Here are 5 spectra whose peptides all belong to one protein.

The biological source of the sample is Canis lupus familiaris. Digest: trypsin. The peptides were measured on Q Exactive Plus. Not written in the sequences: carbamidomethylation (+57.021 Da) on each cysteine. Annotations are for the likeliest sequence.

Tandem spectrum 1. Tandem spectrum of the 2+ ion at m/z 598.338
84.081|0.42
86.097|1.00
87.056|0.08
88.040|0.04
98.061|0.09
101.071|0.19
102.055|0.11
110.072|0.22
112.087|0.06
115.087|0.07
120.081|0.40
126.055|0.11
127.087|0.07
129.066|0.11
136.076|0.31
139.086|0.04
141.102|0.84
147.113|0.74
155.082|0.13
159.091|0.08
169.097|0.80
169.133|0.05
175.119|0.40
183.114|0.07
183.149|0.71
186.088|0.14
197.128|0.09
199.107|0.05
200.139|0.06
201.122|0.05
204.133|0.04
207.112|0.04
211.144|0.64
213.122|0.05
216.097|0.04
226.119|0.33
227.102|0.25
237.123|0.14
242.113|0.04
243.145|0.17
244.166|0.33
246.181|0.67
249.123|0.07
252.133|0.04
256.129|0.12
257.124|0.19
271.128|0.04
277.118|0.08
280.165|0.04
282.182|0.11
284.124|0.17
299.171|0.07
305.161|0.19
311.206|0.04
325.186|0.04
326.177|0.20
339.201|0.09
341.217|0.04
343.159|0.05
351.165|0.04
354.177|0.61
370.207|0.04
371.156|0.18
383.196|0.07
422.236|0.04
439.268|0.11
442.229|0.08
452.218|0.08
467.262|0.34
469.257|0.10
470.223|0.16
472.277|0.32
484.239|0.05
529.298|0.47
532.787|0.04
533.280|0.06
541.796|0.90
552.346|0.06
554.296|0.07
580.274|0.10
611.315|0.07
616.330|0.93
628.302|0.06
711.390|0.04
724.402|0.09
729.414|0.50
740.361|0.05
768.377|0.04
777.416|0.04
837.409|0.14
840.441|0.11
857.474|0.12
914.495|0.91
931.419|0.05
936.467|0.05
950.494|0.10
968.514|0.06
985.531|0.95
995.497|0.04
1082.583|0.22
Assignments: 147.11 = y1, 246.18 = y2, 472.28 = y4, 529.30 = y5, 616.33 = y6, 729.41 = y7, 857.47 = y8, 914.50 = y9, 985.53 = y10, 1082.58 = y11, 541.80 = y11(2+), 211.14 = b2, 282.18 = b3, 339.20 = b4, 467.26 = b5, 724.40 = b8, 950.49 = b10, 840.44 = y8-NH3, 968.51 = y10-NH3, 532.79 = y11-H2O(2+), 533.28 = y11-NH3(2+), 183.15 = a2, 311.21 = a4, 439.27 = a5, 127.09 = int GP-CO, 129.07 = int AG, 141.10 = int PA-CO, 155.08 = int GP, 169.10 = int PA, 183.11 = int IS-H2O, 186.09 = int GQ, 199.11 = int PE-CO, 201.12 = int IS, 226.12 = int PAG, 227.10 = int PE, 242.11 = int SGP, 257.12 = int AGQ, 284.12 = int GPE, 299.17 = int GQI, 354.18 = int PAGQ, 370.21 = int AGQI, 371.16 = int SGPE, 554.30 = int PAGQIS, 84.08 = imm(K-NH3), 86.10 = imm(L/I), 101.07 = imm(Q), 102.06 = imm(E)
Leading candidate: LPAGQISGPEVK
Estimated probability: 99%

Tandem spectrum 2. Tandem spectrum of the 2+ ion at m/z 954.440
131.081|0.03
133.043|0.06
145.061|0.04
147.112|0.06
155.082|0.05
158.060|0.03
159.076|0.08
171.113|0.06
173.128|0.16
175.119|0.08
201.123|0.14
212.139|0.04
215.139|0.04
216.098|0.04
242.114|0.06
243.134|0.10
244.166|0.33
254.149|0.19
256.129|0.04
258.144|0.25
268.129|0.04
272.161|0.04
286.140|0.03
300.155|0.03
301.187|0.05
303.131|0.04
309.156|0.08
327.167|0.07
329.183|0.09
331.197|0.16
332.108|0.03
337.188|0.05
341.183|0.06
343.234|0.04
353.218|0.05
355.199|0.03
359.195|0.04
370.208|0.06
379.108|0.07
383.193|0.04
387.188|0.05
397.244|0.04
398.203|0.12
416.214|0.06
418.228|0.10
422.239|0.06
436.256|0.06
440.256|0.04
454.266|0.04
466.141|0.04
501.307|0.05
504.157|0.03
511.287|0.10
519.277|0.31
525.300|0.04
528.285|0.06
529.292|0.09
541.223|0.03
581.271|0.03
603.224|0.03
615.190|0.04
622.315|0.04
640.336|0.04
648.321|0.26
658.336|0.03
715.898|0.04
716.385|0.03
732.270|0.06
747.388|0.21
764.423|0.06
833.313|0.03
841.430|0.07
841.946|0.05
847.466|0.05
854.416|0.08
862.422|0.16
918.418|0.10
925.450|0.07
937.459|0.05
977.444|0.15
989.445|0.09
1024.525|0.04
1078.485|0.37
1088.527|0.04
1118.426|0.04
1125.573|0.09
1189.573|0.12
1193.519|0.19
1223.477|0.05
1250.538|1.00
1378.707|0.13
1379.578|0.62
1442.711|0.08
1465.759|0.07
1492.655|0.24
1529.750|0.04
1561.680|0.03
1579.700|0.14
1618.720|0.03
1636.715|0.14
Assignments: 147.11 = y1, 244.17 = y2, 331.20 = y3, 418.23 = y4, 519.28 = y5, 648.32 = y6, 747.39 = y7, 862.42 = y8, 977.44 = y9, 1078.49 = y10, 1193.52 = y11, 1250.54 = y12, 1379.58 = y13, 1492.66 = y14, 1579.70 = y15, 1636.72 = y16, 159.08 = b2, 272.16 = b3, 329.18 = b4, 416.21 = b5, 529.29 = b6, 658.34 = b7, 1561.68 = y15-H2O, 1618.72 = y16-H2O, 254.15 = b3-H2O, 398.20 = b5-H2O, 511.29 = b6-H2O, 640.34 = b7-H2O, 131.08 = a2, 301.19 = a4, 501.31 = a6, 145.06 = int GS, 171.11 = int LG, 173.13 = int SL-CO, 201.12 = int SL, 215.14 = int LE-CO, 243.13 = int LE, 258.14 = int SLG, 300.16 = int LEG, 332.11 = int DTD, 387.19 = int GSLE
Leading candidate: ASLGSLEGDTDDVETSSPK
Estimated probability: 99%

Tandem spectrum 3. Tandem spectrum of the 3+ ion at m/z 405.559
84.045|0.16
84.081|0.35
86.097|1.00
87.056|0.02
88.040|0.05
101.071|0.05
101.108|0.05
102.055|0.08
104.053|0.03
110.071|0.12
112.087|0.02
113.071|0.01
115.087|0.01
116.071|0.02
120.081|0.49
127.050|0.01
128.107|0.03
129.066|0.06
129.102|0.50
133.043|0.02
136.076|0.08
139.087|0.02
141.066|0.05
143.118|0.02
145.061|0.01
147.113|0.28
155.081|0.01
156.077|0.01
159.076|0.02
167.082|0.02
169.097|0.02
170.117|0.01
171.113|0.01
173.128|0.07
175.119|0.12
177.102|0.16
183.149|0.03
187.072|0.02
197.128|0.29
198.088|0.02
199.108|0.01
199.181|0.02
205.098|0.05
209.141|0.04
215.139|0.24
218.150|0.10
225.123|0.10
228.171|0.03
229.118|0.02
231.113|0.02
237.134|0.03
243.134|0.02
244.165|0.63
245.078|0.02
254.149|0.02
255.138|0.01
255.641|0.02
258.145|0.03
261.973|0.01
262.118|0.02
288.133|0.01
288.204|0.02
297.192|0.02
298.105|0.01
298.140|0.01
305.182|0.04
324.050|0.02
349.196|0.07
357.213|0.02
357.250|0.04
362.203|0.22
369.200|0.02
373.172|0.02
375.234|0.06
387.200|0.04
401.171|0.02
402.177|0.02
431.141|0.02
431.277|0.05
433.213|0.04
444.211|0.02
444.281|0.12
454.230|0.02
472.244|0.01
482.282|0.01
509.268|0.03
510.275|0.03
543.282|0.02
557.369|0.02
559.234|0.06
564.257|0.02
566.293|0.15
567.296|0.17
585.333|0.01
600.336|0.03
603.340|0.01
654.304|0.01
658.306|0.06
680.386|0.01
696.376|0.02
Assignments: 147.11 = y1, 244.17 = y2, 357.25 = y3, 444.28 = y4, 557.37 = y5, 228.17 = b2, 357.21 = b3, 472.24 = b4, 543.28 = b5, 658.31 = b6, 129.10 = y1-H2O, 454.23 = b4-H2O, 373.17 = int KED, 431.14 = int EDAD, 444.21 = int KEDA, 84.05 = imm(E-H2O), 84.08 = imm(K-NH3), 86.10 = imm(L/I), 88.04 = imm(D), 101.11 = imm(K), 102.06 = imm(E)
Leading candidate: VKEDADLSLPK
Estimated probability: 99%

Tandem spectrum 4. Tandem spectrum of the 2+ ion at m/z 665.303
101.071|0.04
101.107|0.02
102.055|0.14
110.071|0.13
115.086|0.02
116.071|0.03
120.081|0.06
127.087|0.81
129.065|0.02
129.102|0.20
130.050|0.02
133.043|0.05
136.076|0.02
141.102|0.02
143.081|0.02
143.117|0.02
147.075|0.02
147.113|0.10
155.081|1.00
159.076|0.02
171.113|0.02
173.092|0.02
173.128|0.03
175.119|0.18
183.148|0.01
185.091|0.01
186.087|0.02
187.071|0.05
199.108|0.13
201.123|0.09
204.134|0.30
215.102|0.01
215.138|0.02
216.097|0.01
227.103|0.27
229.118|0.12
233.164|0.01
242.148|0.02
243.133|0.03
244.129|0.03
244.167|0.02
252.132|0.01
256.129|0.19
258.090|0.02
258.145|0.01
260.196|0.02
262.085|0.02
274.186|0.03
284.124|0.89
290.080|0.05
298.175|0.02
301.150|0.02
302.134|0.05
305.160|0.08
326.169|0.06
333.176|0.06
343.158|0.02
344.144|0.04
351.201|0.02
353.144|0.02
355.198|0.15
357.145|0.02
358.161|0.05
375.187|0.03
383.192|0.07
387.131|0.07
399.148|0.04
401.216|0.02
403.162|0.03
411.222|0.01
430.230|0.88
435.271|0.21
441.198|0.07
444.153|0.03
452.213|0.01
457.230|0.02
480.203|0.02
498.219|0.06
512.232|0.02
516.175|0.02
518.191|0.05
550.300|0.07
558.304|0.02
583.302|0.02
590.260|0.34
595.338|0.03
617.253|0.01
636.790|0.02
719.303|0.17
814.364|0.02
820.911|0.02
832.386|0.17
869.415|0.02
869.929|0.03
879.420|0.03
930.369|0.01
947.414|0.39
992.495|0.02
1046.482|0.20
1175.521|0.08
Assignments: 147.11 = y1, 204.13 = y2, 333.18 = y3, 430.23 = y4, 590.26 = y5, 719.30 = y6, 832.39 = y7, 947.41 = y8, 1046.48 = y9, 1175.52 = y10, 636.79 = y11(2+), 155.08 = b2, 284.12 = b3, 383.19 = b4, 498.22 = b5, 129.10 = y1-H2O, 127.09 = a2, 256.13 = a3, 355.20 = a4, 159.08 = int EG-CO, 187.07 = int EG, 199.11 = int PE-CO, 201.12 = int EV-CO, 215.10 = int VD, 215.14 = int IE-CO, 227.10 = int PE, 229.12 = int EV, 243.13 = int IE, 258.09 = int CP, 262.09 = int EC-CO, 290.08 = int EC, 326.17 = int PEV, 344.14 = int EVD, 358.16 = int DIE, 387.13 = int ECP, 403.16 = int IEC, 441.20 = int PEVD, 444.15 = int CPEG, 457.23 = int EVDI, 516.18 = int ECPE, 518.19 = int DIEC, 101.11 = imm(K), 102.06 = imm(E), 133.04 = imm(C(cam))
Leading candidate: GPEVDIECPEGK
Estimated probability: 99%

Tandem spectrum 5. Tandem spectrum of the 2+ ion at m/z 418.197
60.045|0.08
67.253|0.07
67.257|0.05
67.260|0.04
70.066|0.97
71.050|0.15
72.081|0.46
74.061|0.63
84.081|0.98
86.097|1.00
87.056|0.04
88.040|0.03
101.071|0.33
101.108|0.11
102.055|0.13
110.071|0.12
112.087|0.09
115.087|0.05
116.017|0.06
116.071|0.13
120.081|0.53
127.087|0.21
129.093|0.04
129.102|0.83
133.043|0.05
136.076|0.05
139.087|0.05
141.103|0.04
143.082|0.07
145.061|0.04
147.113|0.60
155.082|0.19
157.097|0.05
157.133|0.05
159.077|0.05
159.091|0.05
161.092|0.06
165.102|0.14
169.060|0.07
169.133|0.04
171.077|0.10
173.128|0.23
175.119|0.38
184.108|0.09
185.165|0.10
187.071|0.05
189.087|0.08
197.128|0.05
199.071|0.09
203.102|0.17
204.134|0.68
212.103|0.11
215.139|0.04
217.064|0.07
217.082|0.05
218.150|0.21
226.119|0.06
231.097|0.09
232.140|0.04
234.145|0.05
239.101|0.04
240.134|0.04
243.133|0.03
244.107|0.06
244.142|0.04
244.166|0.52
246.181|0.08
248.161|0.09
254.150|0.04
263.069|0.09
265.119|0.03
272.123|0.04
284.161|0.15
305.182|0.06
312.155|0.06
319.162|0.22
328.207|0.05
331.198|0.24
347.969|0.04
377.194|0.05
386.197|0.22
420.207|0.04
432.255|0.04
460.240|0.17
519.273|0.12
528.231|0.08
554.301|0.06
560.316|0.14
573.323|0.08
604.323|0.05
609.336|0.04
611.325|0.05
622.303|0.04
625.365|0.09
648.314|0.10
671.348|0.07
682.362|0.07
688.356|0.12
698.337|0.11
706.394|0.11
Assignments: 147.11 = y1, 244.17 = y2, 331.20 = y3, 460.24 = y4, 573.32 = y5, 688.36 = y6, 263.07 = b2, 129.10 = y1-H2O, 199.07 = b2-CH4SO, 312.16 = b3-CH4SO, 528.23 = b5-CH4SO, 386.20 = prec-CH4SO(2+), 60.05 = imm(S), 70.07 = imm(P), 84.08 = imm(K-NH3), 86.10 = imm(L/I), 88.04 = imm(D), 101.11 = imm(K), 102.06 = imm(E)
Leading candidate: M(+15.99)DIESPK
Estimated probability: 99%

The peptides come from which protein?
AHNAK nucleoprotein (AHNAK, A0A8C0MJ24).